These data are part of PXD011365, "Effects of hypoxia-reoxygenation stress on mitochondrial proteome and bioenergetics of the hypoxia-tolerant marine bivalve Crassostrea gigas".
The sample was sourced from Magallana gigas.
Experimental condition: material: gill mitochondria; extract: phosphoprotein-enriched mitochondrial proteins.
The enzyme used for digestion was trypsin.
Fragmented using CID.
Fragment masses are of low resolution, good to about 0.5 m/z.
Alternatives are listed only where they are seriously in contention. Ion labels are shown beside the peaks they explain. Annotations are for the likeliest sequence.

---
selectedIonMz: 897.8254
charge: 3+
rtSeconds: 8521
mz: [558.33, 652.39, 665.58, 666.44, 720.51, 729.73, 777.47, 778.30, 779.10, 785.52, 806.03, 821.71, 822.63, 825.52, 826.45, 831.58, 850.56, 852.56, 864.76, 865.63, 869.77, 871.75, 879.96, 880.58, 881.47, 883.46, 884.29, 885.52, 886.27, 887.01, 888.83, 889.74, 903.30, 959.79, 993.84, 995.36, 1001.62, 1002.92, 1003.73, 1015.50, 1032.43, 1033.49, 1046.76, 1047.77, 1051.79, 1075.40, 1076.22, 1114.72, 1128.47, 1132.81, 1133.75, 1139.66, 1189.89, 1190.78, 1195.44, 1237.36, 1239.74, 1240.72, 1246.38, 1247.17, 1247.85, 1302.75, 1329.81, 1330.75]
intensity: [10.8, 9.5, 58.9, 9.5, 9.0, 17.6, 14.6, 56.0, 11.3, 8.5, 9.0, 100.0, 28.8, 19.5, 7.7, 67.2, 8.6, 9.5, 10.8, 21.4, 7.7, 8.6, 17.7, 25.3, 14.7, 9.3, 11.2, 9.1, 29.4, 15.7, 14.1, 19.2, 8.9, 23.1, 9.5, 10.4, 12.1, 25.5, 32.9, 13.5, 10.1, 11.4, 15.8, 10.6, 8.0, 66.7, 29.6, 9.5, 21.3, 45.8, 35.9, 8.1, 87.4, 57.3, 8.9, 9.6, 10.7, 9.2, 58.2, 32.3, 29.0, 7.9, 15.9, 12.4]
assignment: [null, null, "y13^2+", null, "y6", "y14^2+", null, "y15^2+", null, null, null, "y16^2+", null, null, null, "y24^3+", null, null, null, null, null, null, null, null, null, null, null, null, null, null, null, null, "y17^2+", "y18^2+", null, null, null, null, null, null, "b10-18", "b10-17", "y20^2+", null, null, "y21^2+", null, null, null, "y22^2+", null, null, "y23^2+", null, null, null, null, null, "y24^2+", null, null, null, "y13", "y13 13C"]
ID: VTLNDGSSLYSPKPPSSGAILSFILK
Certainty: near certain, 99%
Alternative assignments: none
Modifications: none; Calculated mass: 2690.4531 Da; Precursor error: +0.5 ppm; Explained intensity: 47%; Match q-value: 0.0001; Protein match: Gamma-glutamyltranspeptidase 1 (A0A8W8LAC5); Residues: 311-336; Neutral mass: 2690.454 Da